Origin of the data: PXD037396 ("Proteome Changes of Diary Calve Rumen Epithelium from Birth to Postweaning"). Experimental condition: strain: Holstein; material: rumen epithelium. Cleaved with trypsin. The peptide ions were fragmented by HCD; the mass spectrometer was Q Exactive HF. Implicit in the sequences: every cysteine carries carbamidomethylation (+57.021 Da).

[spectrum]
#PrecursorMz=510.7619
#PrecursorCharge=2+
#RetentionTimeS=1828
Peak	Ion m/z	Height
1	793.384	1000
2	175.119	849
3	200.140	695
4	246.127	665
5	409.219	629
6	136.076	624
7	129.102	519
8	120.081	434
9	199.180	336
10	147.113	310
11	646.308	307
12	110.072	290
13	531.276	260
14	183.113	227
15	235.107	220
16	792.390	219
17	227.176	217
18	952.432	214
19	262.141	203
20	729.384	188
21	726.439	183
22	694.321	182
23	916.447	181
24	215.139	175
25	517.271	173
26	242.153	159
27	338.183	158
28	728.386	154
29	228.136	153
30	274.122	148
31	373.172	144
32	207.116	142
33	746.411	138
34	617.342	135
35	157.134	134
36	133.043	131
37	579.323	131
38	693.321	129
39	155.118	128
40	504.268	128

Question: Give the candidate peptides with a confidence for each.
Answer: NLFEQVDR (confidence 0.99)

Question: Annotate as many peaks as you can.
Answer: 175.12 [y1], 517.27 [y4], 646.31 [y5], 793.38 [y6], 228.14 [b2], 200.14 [a2], 120.08 [Imm-F]

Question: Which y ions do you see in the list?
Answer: y1, y4, y5 and y6.

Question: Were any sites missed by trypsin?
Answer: It has none.

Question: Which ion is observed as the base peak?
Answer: The ion y6 accounts for m/z 793.384: the last 6 residues (FEQVDR), charge 1+.

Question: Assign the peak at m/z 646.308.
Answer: m/z 646.308, ion y5, the last 5 residues (EQVDR), charge 1+.